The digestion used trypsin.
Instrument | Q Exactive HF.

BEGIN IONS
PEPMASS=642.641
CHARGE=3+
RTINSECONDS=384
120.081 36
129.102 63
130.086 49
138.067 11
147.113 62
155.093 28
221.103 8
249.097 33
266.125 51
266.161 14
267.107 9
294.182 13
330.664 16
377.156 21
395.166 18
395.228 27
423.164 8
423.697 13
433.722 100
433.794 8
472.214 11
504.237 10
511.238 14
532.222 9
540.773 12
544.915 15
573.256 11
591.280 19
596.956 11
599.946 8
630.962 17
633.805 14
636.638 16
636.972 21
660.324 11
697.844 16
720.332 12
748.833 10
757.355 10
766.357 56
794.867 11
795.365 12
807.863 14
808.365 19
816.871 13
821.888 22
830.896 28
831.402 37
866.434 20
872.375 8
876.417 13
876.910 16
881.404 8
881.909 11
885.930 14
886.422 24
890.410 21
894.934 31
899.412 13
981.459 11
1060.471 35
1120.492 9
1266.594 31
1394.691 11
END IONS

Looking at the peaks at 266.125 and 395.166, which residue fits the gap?
With a residue mass of 129.043, glutamate (E) matches the gap of 129.041.

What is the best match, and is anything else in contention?
HQEHKGEIDAREDSFK - 98%

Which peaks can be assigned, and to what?
imm(F): 120.08
y1-H2O: 129.10
y1-NH3: 130.09
y1: 147.11
b2-NH3: 249.10
b2: 266.13
int HK: 266.16
int EH: 267.11
y2: 294.18
b5++: 330.66
b3-H2O: 377.16
b3: 395.17
b7++: 423.70
int DARE: 472.21
b4: 532.22
y9++: 540.77
y15+++: 596.96
y11++: 633.81
parent-H2O+++: 636.64
parent-NH3+++: 636.97
b5: 660.32
y12++: 697.84
b14-H2O++: 807.86
b14-NH3++: 808.37
b14++: 816.87
y14-H2O++: 821.89
y14++: 830.90
y14++ 13C: 831.40
b15-H2O++: 881.40
b15-NH3++: 881.91
y15-H2O++: 885.93
y15-NH3++: 886.42
b15++: 890.41
y15++: 894.93
y11: 1266.59
y12: 1394.69